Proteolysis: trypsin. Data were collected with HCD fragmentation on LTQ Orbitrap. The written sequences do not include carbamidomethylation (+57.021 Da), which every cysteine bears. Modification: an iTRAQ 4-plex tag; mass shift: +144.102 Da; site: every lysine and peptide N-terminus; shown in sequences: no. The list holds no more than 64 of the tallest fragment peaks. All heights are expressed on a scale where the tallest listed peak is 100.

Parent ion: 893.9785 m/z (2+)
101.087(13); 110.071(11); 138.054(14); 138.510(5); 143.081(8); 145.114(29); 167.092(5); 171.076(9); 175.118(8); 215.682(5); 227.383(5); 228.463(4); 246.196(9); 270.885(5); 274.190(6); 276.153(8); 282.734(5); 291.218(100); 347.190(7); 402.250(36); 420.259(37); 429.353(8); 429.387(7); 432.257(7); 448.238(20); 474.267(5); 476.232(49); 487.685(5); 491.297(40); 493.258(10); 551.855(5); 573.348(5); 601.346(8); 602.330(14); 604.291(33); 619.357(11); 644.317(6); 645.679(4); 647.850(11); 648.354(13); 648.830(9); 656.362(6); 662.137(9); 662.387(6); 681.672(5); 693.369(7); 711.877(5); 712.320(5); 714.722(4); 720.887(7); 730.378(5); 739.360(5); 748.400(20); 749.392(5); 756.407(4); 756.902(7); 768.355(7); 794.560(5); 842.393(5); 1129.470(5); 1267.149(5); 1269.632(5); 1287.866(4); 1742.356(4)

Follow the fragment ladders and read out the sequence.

Precursor m/z 893.9785, charge 2+, neutral mass 1785.942 Da.

Here is the y series, read from the C-terminus and starting from water plus a proton (19.018):
y1 291.218: +272.200 = K(+144.10)
y2 420.259: +129.041 = E
y3 491.297: +71.038 = A
y4 619.357: +128.060 = Q
y5 748.400: +129.043 = E
Final y -> MH+: 1038.55 = residues left unassigned

Take a proton (1.007) as the start and read the b series from the N-terminus:
b1 276.153: +275.146 = M with the terminal +144.10
b2 347.190: +71.037 = A
b3 476.232: +129.042 = E
b4 604.291: +128.059 = Q

b 604.291 plus y 748.400 differs from the neutral mass plus two protons by 435.27 = maybe K(+144.10) + Y; order not shown

Result: MAEQ[435.27 Da]EQAEK, incomplete where a mass is shown.

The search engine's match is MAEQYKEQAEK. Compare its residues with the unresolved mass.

435.27 Da is YK(itraq4), whose residues add up to 435.260.
Whole peptide: calculated 1785.930 Da, measured 1785.942.

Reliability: 0.99
Assignments: 274.190 y1-NH3; 276.153 b1; 291.218 y1; 347.190 b2; 402.250 y2-H2O; 420.259 y2; 448.238 a3; 474.267 y3-NH3; 476.232 b3; 491.297 y3; 601.346 y4-H2O; 602.330 y4-NH3; 604.291 b4; 619.357 y4; 647.850 y8-NH3++; 648.354 y8-NH3++ iso1; 648.830 b8++; 656.362 y8++; 693.369 int EQYK; 711.877 y9-H2O++; 720.887 y9++; 748.400 y5; 756.407 y10++; 756.902 y10++ iso1